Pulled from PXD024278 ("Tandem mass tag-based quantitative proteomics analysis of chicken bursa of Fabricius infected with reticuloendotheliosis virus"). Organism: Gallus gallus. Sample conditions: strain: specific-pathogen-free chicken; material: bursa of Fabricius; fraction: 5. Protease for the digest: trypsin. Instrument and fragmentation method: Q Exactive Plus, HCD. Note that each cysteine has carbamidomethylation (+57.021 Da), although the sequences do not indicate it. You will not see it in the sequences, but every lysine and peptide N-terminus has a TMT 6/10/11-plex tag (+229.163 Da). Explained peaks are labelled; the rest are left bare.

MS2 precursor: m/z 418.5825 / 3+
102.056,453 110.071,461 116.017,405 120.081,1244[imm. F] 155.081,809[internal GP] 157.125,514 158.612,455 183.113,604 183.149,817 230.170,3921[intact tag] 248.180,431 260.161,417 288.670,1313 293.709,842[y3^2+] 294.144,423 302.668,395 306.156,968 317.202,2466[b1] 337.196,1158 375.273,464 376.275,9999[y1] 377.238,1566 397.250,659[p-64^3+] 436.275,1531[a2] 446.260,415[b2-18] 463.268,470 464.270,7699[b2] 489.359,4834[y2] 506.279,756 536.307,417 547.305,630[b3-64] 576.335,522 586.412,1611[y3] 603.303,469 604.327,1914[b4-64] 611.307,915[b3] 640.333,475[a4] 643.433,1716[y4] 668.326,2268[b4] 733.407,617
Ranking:
1. SFM[+15.9949]GPLK (secure)
Formula: C52[13C]8H98N10[15N]2O14S | Bond coverage: 6 of 6 | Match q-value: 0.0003 | Measured neutral mass: 1252.726 Da | Stretches of unproven order: none